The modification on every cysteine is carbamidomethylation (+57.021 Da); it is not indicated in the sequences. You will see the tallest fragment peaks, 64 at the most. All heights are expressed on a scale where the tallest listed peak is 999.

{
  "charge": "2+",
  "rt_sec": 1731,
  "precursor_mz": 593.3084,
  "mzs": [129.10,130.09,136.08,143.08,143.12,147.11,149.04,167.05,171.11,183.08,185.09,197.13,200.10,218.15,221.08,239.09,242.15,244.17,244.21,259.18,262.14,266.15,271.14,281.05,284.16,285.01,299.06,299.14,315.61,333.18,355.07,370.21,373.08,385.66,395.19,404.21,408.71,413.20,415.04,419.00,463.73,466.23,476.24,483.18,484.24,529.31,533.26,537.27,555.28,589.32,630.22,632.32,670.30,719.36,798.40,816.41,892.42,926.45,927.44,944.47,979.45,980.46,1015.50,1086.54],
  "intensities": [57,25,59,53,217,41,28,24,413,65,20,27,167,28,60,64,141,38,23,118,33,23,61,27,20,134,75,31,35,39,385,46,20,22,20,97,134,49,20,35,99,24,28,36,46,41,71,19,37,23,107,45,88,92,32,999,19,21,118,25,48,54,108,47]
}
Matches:
1. VAAQPSVEAADK (confidence 99%)
Mods: none | Mass error: -1.2 ppm | Explained intensity: 65% | Bond coverage: 11 of 11 | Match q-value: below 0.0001 | From protein: Uncharacterized protein (EHI_160980, C4M2R6) | Protein positions: 240-251 | Order not shown by the fragments: none
Assignments:
y1-18	129.10
y1-17	130.09
int. AA	143.08
a2	143.12
y1	147.11
b2	171.11
int. PS	185.09
int. AQ	200.10
b3	242.15
y2	262.14
int. PSV-18	266.15
int. AAQ	271.14
int. PSV	284.16
y3	333.18
b4	370.21
y4	404.21
y8(2+)	408.71
int. PSVE	413.20
y9-18(2+)	463.73
int. PSVEA	484.24
y5	533.26
b6-17	537.27
int. PSVEAA	555.28
y6	632.32
y7	719.36
y8-18	798.40
y8	816.41
y9-18	926.45
y9-17	927.44
y9	944.47
y10	1015.50
y11	1086.54
Probably co-isolated: SEHEM(+15.99)PASSSEIEEAK/3 at m/z 592.92, with y2 218.15, y4 476.24, b4 483.18, y5 589.32, b5 630.22, y8 892.42, y9 979.45

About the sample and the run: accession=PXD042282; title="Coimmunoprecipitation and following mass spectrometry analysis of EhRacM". Sample origin: Entamoeba histolytica HM-1:IMSS. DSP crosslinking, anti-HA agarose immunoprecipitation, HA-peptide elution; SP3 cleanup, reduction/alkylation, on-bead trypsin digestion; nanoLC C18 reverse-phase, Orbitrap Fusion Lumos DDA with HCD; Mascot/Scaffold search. Cleavage enzyme: trypsin. Mass spectrometer: Orbitrap Fusion Lumos.